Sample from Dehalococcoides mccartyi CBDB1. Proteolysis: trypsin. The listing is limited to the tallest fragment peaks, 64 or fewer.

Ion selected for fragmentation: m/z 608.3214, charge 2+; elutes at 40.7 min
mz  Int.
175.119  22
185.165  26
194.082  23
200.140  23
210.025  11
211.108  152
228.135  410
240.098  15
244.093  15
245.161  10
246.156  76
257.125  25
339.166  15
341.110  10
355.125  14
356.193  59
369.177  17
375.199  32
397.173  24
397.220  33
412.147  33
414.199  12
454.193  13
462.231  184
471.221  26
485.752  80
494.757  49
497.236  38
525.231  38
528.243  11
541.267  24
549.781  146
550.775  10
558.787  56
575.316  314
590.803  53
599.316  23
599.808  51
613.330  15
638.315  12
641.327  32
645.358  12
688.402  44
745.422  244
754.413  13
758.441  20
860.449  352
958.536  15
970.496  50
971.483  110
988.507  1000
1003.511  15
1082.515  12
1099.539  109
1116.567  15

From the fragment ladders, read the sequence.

With a charge of 2+, the precursor at m/z 608.3214 amounts to 1214.628 Da as a neutral molecule.

From a start of water plus a proton (19.018), the y ions read from the C-terminal end:
y1 175.119: +156.101 = R
y2 246.156: +71.037 = A
y3 375.199: +129.043 = E
y4 462.231: +87.032 = S
y5 575.316: +113.085 = L/I
y6 688.402: +113.086 = L/I
y7 745.422: +57.020 = G
y8 860.449: +115.027 = D
y9 988.507: +128.058 = Q
y10 1116.567: +128.060 = Q
Going from the last y ion to the whole peptide (MH+): 99.07 = V

b ions, from the N-terminus, starting at a proton (1.007):
b2 228.135: +227.128 = a gap that may be A + R, or L/I + N, or Q + V (this step gives no order)
b3 356.193: +128.058 = Q
b4 471.221: +115.028 = D
b5 528.243: +57.022 = G
b6 641.327: +113.084 = L/I
b7 754.413: +113.086 = L/I

We match the spectrum to VQQDGILSEAR, calculated mass 1214.626 Da. The mass differences alone cannot distinguish L from I.

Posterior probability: 99%
What each peak is:
mz,ion
175.119,y1
200.140,a2
211.108,b2-17
228.135,b2
244.093,int. QD
246.156,y2
257.125,int. QQ
339.166,b3-17
356.193,b3
375.199,y3
414.199,int. QDGI
454.193,b4-17
462.231,y4
471.221,b4
485.752,y9-18(2+)
494.757,y9(2+)
528.243,b5
549.781,y10-18(2+)
558.787,y10(2+)
575.316,y5
599.316,prec-18(2+)
599.808,prec-17(2+)
613.330,a6
641.327,b6
688.402,y6
745.422,y7
754.413,b7
860.449,y8
971.483,y9-17
988.507,y9
1099.539,y10-17
1116.567,y10